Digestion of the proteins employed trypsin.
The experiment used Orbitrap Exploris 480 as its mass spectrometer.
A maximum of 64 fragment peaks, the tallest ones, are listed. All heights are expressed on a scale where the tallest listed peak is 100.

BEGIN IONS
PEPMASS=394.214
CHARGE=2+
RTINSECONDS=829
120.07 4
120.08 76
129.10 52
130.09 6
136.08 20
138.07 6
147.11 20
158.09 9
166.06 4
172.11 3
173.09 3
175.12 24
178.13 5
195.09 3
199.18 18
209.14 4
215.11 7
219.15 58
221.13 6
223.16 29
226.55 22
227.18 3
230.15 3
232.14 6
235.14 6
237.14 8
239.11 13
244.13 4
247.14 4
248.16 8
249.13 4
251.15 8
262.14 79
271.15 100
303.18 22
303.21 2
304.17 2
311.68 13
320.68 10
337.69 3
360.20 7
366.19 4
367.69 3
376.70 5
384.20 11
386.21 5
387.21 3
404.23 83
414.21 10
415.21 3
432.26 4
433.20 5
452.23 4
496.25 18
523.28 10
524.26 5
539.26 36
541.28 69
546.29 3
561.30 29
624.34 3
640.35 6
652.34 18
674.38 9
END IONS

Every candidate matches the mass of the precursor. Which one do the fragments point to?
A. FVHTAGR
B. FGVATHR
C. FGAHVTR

Result: A, FVHTAGR. Match counts for b and y ions: 10 for A, 3 for B and 3 for C.

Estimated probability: 99%
Peak annotations:
imm F 120.08
y1-NH3 158.09
int. TA 173.09
y1 175.12
int. VH-CO 209.14
y2-NH3 215.11
a2 219.15
y2 232.14
int. VH 237.14
int. HT 239.11
b2 247.14
y5-H2O^2 262.14
y5^2 271.15
y3 303.18
y6-H2O^2 311.68
y6^2 320.68
b3-H2O 366.19
b3 384.20
y4-H2O 386.21
y4 404.23
y5-H2O 523.28
y5 541.28
y6 640.35